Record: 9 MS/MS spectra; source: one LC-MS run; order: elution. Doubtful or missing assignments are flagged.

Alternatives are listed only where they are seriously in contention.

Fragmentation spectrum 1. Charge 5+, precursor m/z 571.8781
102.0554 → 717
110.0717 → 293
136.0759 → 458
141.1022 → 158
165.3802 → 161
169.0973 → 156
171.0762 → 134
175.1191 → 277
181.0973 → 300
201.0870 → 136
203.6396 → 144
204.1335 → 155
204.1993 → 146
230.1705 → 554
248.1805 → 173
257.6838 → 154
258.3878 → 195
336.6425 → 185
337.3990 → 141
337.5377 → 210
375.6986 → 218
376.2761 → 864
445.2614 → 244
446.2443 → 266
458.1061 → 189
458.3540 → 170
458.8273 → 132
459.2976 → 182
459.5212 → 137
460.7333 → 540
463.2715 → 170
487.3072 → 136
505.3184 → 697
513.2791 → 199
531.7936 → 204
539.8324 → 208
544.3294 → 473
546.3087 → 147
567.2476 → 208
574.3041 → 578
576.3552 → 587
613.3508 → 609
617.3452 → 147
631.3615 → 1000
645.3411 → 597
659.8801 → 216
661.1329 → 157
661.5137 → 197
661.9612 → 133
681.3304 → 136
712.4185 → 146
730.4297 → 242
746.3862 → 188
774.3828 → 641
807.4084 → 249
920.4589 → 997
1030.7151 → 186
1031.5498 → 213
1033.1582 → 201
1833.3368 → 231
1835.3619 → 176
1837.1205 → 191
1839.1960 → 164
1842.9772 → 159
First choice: [TMT6plex]-SEQAEPPAAADTHEAGDQNEAEK[TMT6plex] picked at isotope +2 (prob. 0.90)
PTMs: a TMT 6/10/11-plex tag on the N-terminus and a TMT 6/10/11-plex tag on K23; Bonds covered: 7 of 22; Precursor neutral mass: 2854.354 Da (M+2 peak)
Interpreted peaks: imm E = 102.06, imm H = 110.07, intact tag = 230.17, y1 = 376.28, b2 = 446.24, y2-18 = 487.31, y2 = 505.32, a3 = 546.31, b3 = 574.30, y3 = 576.36, a4 = 617.35, b4 = 645.34, a5 = 746.39, b5 = 774.38

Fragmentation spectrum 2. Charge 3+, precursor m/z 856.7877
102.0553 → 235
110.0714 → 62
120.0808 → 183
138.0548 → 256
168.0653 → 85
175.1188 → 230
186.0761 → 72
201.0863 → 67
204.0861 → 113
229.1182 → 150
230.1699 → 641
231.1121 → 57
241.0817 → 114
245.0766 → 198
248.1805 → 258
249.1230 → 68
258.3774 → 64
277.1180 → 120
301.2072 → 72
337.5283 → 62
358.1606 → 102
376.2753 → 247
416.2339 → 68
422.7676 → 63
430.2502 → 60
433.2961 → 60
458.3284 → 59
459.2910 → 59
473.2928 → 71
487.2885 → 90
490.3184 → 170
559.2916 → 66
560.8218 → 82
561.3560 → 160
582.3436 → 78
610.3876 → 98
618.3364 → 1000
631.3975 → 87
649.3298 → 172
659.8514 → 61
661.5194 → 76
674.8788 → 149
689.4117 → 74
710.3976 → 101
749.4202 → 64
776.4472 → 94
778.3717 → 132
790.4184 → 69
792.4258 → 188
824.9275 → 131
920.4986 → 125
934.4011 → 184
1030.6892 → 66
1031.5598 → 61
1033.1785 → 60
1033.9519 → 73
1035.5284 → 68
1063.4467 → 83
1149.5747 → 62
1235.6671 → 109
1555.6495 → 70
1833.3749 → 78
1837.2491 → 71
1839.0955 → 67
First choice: [TMT6plex]-K[TMT6plex]QEEFDIANN[Deamidated]GSSQANK[TMT6plex] (prob. 0.99)
PTMs: a TMT 6/10/11-plex tag on the N-terminus, a TMT 6/10/11-plex tag on K1, deamidation on N10 and a TMT 6/10/11-plex tag on K17; Bonds covered: 13 of 16; Precursor neutral mass: 2567.341 Da
Interpreted peaks: imm E = 102.06, imm F = 120.08, intact tag = 230.17, y1 = 376.28, b3(2+) = 422.77, y2-17 = 473.29, b4(2+) = 487.29, y2 = 490.32, b5(2+) = 560.82, y3 = 561.36, b6(2+) = 618.34, b7(2+) = 674.88, y4 = 689.41, b8(2+) = 710.40, y5 = 776.45, b10(2+) = 824.93, y7 = 920.50, y8 = 1035.53, y9 = 1149.57, b6 = 1235.67

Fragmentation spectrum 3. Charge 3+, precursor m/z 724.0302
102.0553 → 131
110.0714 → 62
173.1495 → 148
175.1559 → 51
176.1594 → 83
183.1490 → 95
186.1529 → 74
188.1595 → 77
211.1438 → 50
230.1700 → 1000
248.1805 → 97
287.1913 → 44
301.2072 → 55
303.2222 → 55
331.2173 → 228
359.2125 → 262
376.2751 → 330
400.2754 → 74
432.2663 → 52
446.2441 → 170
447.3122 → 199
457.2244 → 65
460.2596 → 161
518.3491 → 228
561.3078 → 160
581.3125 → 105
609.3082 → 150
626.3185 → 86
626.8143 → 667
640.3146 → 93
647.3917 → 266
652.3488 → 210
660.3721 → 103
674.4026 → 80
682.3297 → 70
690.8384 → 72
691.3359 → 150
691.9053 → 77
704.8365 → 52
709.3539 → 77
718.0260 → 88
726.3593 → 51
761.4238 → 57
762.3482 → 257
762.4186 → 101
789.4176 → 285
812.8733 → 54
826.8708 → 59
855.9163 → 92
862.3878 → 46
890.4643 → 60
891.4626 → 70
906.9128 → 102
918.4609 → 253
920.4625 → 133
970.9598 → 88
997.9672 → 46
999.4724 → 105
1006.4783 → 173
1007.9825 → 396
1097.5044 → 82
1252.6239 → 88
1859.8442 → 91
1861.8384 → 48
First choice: [TMT6plex]-TETVEEPLEEDEAAK[TMT6plex] with a sodium ion in place of a proton (+21.982 Da); the site is not settled (prob. 0.90)
Precursor neutral mass: 2169.069 Da
Interpreted peaks: imm E = 102.06, internal-PL-28 = 183.15, internal-PL = 211.14, intact tag = 230.17, a1 = 303.22, b1 = 331.22, y1 = 376.28, a2 = 432.27, y2 = 447.31, b2 = 460.26, y3 = 518.35, b3 = 561.31, y9(2+) = 626.81, y4 = 647.39, b4 = 660.37, y10-18(2+) = 682.33, y10(2+) = 691.34, precursor-18(3+) = 718.03, a5 = 761.42, y5 = 762.42, b5 = 789.42, y13(2+) = 855.92, a6 = 890.46, y6 = 891.46, b6 = 918.46, y9 = 1252.62

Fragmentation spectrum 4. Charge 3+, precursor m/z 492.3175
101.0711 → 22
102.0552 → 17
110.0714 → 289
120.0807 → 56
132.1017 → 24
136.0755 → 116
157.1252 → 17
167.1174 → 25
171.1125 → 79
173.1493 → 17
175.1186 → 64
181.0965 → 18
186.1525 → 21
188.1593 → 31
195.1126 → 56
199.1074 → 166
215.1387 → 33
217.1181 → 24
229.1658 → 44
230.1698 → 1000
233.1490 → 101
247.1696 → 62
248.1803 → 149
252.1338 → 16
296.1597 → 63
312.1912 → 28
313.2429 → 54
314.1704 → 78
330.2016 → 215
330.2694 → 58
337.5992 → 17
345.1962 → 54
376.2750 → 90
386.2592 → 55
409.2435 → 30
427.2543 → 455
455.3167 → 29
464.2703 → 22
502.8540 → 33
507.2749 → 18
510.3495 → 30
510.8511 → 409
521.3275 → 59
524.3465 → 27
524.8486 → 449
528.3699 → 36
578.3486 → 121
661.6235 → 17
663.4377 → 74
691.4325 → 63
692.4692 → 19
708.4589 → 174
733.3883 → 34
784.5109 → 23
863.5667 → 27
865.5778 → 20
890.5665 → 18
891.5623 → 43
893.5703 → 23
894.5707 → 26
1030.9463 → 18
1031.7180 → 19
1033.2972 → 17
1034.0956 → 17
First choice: K[TMT6plex]YGLK[TMT6plex]PPTL (prob. 0.75); alternatively [TMT6plex]-KYGLK[TMT6plex]PPTL (prob. 0.20)
The doubt is over which residue is modified.
Precursor neutral mass: 1473.931 Da
Interpreted peaks for the leading candidate: y1 = 132.10, imm Y = 136.08, y2-18 = 215.14, intact tag = 230.17, y2 = 233.15, internal-PPT = 296.16, y3-18 = 312.19, y3 = 330.20, a1 = 330.27, y4-18 = 409.24, y4 = 427.25, b2 = 521.33, b5(2+) = 524.85, internal-GLK[TMT6plex] = 528.37, b3 = 578.35, a4 = 663.44, b4 = 691.43, y5 = 784.51

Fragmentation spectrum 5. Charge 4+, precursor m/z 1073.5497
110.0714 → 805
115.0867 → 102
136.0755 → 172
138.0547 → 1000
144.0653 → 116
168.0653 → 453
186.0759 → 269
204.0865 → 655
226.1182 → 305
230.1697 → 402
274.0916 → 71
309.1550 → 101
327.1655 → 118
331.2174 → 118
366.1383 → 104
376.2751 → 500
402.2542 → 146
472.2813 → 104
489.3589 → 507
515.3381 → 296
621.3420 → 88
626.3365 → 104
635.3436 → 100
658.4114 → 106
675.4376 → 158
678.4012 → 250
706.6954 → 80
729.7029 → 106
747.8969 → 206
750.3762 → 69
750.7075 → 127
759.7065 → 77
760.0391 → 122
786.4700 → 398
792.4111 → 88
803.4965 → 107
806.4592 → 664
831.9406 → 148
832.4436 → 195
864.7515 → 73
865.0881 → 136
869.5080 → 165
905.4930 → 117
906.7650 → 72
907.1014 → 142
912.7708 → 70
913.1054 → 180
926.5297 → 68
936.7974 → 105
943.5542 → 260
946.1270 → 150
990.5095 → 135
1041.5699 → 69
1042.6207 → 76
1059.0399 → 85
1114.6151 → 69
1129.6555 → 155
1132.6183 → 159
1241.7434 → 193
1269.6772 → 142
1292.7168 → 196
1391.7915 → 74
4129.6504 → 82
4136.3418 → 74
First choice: [TMT6plex]-TAIYQPQTHPQPAPYGHC[Carbamidomethyl]VTDSGVVYSVGM[Oxidation]QWLK[TMT6plex] picked at isotope +1 (prob. 0.90)
PTMs: a TMT 6/10/11-plex tag on the N-terminus, carbamidomethylation on C18, oxidation on M30 and a TMT 6/10/11-plex tag on K34; Bonds covered: 18 of 33; Precursor neutral mass: 4290.170 Da (M+1 peak)
Interpreted peaks: imm H = 110.07, imm Y = 136.08, internal-QP = 226.12, intact tag = 230.17, internal-PQT-18 = 309.16, internal-PQT = 327.17, b1 = 331.22, y1 = 376.28, b2 = 402.25, y2 = 489.36, b3 = 515.34, b9-18(2+) = 626.34, b9(2+) = 635.34, y3-17 = 658.41, y3 = 675.44, b4 = 678.40, b11(2+) = 747.90, b18(3+) = 759.71, b18(3+) 13C = 760.04, y4-17 = 786.47, y4 = 803.50, b5 = 806.46, b13(2+) = 831.94, b13(2+) 13C = 832.44, b21(3+) = 864.75, b21(3+) 13C = 865.09, b23(3+) = 912.77, b23(3+) 13C = 913.11, y6-64 = 943.55, b16(2+) = 990.51, y7-64 = 1042.62, b17(2+) = 1059.04, b8-18 = 1114.62, y8-64 = 1129.66, b8 = 1132.62, b9 = 1269.68, y9-64 = 1292.72, y10-64 = 1391.79

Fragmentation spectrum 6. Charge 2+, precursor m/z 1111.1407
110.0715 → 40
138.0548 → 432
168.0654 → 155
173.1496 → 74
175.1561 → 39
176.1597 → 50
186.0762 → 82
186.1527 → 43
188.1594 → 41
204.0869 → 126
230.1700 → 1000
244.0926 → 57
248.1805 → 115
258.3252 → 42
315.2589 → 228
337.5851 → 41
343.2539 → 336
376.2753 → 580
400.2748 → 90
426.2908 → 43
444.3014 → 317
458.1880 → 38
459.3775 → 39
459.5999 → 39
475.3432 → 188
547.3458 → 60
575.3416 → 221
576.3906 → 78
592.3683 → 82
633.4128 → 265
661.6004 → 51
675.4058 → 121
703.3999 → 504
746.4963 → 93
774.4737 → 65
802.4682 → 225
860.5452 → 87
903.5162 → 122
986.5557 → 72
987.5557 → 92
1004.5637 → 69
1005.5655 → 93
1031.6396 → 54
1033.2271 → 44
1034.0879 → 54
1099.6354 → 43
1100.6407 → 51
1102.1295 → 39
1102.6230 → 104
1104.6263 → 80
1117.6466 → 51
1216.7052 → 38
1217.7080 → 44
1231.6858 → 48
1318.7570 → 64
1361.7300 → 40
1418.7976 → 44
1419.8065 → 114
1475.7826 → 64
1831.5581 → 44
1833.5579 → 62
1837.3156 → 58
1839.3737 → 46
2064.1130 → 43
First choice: [TMT6plex]-LTMQVTTLNENLGTVK[TMT6plex] picked at isotope +1 (prob. 0.98)
PTMs: a TMT 6/10/11-plex tag on the N-terminus and a TMT 6/10/11-plex tag on K16; Bonds covered: 15 of 15; Precursor neutral mass: 2220.267 Da (M+1 peak)
Interpreted peaks: intact tag = 230.17, internal-NE = 244.09, a1 = 315.26, b1 = 343.25, y1 = 376.28, b2-18 = 426.29, b2 = 444.30, y2 = 475.34, a3 = 547.35, b3 = 575.34, y3 = 576.39, y4 = 633.41, a4 = 675.41, b4 = 703.40, y5 = 746.50, a5 = 774.47, b5 = 802.47, y6 = 860.55, b6 = 903.52, b7-18 = 986.56, b7-18 13C = 987.56, b7 = 1004.56, b7 13C = 1005.57, b8-18 = 1099.64, b8-18 13C = 1100.64, precursor-17(2+) = 1102.13, precursor-17(2+) 13C = 1102.62, b8 = 1117.65, y9 = 1216.71, y9 13C = 1217.71, b9 = 1231.69, y11 = 1418.80, y11 13C = 1419.81

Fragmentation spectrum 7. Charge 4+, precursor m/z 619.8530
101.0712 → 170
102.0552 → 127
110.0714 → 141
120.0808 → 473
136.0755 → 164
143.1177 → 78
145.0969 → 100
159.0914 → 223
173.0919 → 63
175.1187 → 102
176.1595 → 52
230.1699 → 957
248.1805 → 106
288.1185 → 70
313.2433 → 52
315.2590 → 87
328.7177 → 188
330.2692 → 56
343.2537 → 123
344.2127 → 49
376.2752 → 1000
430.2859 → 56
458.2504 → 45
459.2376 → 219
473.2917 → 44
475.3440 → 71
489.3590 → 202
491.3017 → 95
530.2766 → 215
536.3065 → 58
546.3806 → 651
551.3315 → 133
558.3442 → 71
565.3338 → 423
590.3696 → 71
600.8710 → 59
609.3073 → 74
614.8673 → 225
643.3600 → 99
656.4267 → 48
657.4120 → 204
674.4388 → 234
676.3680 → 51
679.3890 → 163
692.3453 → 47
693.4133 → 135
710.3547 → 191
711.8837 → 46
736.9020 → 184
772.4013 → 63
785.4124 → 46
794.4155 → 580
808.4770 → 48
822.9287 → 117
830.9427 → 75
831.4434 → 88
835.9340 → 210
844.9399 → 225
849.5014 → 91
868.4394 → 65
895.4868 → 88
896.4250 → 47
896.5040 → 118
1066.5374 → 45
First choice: [TMT6plex]-NDALEK[TMT6plex]VEDDTLQGLK[TMT6plex] picked at isotope +1 (prob. 0.99)
PTMs: a TMT 6/10/11-plex tag on the N-terminus, a TMT 6/10/11-plex tag on K6 and a TMT 6/10/11-plex tag on K16; Bonds covered: 15 of 15; Precursor neutral mass: 2475.383 Da (M+1 peak)
Interpreted peaks: imm Q = 101.07, imm E = 102.06, intact tag = 230.17, b1 = 344.21, y1 = 376.28, b2 = 459.24, y2 = 489.36, b3 = 530.28, y3 = 546.38, b6(2+) = 565.33, b7(2+) = 614.87, b4 = 643.36, y4-18 = 656.43, y4-17 = 657.41, y4 = 674.44, b8(2+) = 679.39, b9(2+) = 736.90, b5 = 772.40, b10-18(2+) = 785.41, b10(2+) = 794.42, b11-18(2+) = 835.93, b11(2+) = 844.94

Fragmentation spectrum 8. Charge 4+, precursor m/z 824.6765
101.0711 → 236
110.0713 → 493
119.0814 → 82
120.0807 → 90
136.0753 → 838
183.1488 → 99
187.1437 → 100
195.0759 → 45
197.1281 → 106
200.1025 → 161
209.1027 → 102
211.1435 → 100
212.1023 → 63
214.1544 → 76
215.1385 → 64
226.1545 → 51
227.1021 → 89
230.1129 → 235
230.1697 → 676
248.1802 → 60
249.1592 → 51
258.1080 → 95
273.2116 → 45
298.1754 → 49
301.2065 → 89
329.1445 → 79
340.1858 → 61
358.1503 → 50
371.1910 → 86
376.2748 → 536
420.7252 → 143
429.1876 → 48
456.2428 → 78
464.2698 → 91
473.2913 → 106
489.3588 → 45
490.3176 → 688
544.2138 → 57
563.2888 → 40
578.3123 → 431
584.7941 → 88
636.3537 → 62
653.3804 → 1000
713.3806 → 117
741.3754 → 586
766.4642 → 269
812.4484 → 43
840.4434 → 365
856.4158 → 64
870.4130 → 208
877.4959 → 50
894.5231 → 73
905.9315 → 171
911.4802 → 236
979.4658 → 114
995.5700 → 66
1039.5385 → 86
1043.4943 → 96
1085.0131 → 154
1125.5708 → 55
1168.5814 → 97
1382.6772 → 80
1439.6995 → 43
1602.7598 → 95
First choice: [TMT6plex]-AYNYVAQEVDGYHAFQTLTQIYNK[TMT6plex] picked at isotope +1 (prob. 0.99)
PTMs: a TMT 6/10/11-plex tag on the N-terminus and a TMT 6/10/11-plex tag on K24; Bonds covered: 21 of 23; Precursor neutral mass: 3294.677 Da (M+1 peak)
Interpreted peaks: imm Q = 101.07, imm H = 110.07, imm F = 120.08, imm Y = 136.08, internal-TL-28 = 187.14, internal-TL-18 = 197.13, internal-AQ = 200.10, internal-HA = 209.10, internal-QT-18 = 212.10, internal-TL = 215.14, internal-QT = 230.11, intact tag = 230.17, internal-QE = 258.11, a1 = 273.21, b1 = 301.21, internal-AQE = 329.14, internal-GYH = 358.15, y1 = 376.27, internal-GYHA = 429.19, b2 = 464.27, y2-17 = 473.29, y2 = 490.32, b3 = 578.31, y3-17 = 636.35, y3 = 653.38, a4 = 713.38, b4 = 741.38, y4 = 766.46, a5 = 812.45, b5 = 840.44, b13(2+) = 870.41, y5-17 = 877.50, y5 = 894.52, b14(2+) = 905.93, b6 = 911.48, b15(2+) = 979.47, y6 = 995.57, b7 = 1039.54, b16(2+) = 1043.49, b17-18(2+) = 1085.01, b8 = 1168.58, b10 = 1382.68, b11 = 1439.70, b12 = 1602.76

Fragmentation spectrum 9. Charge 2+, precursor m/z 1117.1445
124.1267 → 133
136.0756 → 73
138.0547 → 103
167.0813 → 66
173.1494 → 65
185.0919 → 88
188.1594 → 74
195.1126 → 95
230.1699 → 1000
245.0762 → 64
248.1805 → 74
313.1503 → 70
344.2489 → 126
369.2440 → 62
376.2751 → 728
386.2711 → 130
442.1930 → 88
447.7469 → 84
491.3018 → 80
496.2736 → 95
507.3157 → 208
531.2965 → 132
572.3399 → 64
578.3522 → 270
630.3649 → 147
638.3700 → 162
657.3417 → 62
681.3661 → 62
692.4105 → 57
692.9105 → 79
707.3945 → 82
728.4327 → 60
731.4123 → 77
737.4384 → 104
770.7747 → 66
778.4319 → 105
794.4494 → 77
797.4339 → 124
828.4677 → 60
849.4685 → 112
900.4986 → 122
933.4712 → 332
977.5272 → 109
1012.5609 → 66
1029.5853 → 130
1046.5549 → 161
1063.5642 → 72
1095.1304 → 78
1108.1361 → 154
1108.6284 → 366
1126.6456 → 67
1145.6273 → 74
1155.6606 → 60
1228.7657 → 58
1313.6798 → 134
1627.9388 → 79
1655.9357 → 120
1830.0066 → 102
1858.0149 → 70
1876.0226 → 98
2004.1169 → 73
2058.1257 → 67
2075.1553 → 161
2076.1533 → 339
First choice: [TMT6plex]-RVAGSVTELIQAAEAMK[TMT6plex] picked at isotope +1 (prob. 0.98)
PTMs: a TMT 6/10/11-plex tag on the N-terminus and a TMT 6/10/11-plex tag on K17; Bonds covered: 9 of 16; Precursor neutral mass: 2232.274 Da (M+1 peak)
Interpreted peaks: intact tag = 230.17, y1 = 376.28, b1 = 386.27, y2 = 507.32, y3 = 578.35, b11(2+) = 692.41, b11(2+) 13C = 692.91, y4 = 707.39, y5 = 778.43, y6 = 849.47, y7 = 977.53, b8-17 = 1012.56, b8 = 1029.59, precursor-17(2+) = 1108.14, precursor-17(2+) 13C = 1108.63

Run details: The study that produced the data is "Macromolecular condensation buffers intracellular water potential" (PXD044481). The origin of the sample is Mus musculus. Sample conditions: material: primary lung fibroblasts; tmt channels: control, hypoosmotic, hyperosmotic, low temperature, high temperature (duplicates) mixed in one run. The digest was prepared with trypsin. Spectra were recorded on Q Exactive using HCD fragmentation.